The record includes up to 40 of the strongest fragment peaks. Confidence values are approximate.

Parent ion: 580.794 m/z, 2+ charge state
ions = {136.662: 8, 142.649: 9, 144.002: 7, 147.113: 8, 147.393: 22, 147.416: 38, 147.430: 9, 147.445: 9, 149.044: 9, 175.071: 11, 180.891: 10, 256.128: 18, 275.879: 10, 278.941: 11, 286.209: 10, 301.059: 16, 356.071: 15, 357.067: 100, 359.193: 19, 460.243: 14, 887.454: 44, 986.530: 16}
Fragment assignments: 887.45 (y_8); 359.19 (y_3); 256.13 (b_3-H2O); 986.53 (y_9); 460.24 (y_4); 175.07 (b_2); 147.11 (y_1)
Candidate: SSVDVNVTPDK (prob. 0.99)
Calculated mass: 1159.5721 Da
Matched intensity: 31%
Cleavages seen: 5 of 10
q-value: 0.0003
Measured neutral mass: 1159.573 Da
Stretches of unproven order: D4-V7, P9-D10

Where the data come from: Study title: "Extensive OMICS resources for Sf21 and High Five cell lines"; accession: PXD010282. Organisms in this study: Spodoptera frugiperda and Trichoplusia ni. Sample details: strain: High Five; material: cells; extract: tryptic peptides, high pH reversed-phase prefractionated; method: MaxQuant Andromeda peak list, HCD FTMS. The protein sample was treated with trypsin for digestion. Processing: isotope clusters collapsed and converted to charge 1; other peaks left as measured.